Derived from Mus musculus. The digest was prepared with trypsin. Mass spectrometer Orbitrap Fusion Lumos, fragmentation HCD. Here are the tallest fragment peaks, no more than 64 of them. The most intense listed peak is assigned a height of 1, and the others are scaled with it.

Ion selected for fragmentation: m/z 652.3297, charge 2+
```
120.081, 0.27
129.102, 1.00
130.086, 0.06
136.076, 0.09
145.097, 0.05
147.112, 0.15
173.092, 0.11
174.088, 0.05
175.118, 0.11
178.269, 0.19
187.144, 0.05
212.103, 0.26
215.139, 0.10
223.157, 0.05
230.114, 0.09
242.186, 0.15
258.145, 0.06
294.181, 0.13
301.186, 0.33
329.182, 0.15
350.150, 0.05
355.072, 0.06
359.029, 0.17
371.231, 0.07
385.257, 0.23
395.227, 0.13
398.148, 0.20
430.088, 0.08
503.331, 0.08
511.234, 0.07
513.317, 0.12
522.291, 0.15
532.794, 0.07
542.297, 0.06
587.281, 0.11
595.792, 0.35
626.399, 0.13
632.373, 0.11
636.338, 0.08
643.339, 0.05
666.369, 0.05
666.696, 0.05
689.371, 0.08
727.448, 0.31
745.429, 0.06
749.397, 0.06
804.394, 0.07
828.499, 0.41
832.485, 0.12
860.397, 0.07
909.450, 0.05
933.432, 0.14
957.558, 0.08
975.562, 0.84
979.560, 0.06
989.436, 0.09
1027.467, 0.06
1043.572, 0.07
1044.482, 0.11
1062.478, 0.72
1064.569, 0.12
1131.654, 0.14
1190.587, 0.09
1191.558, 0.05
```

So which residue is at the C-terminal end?
Lysine, written K.

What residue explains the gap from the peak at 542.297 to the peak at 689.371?
Difference 147.074, in line with phenylalanine (F) (residue mass 147.068).

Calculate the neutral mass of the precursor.
1302.645 Da, found by subtracting 1.00728 from the m/z and multiplying the difference by 2.

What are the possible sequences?
IKEEDFFTFK, probability 99%

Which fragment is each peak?
y1 +K 147.112; y2 +F 294.181; y3 +T 395.227; y4 +F 542.297; y5 +F 689.371; y6 +D 804.394; y7 +E 933.432; y8 +E 1062.478; y9 +K 1190.587; y9++ 595.792; b2 +IK 242.186; b3 +E 371.231; b7 909.450; y1-H2O 129.102; y1-NH3 130.086; y8-H2O 1044.482; y9-NH3++ 587.281; p-H2O++ 643.339; F immonium 120.081
Likely co-fragmented peptide: ATGVFTTLQPLR, charge 2, m/z 652.37; its peaks: b2 173.092; y1 175.118; b3 230.114; b4 329.182; y3 385.257; y4 513.317; y5 626.399; y6 727.448; y7 828.499; y8 975.562; y10 1131.654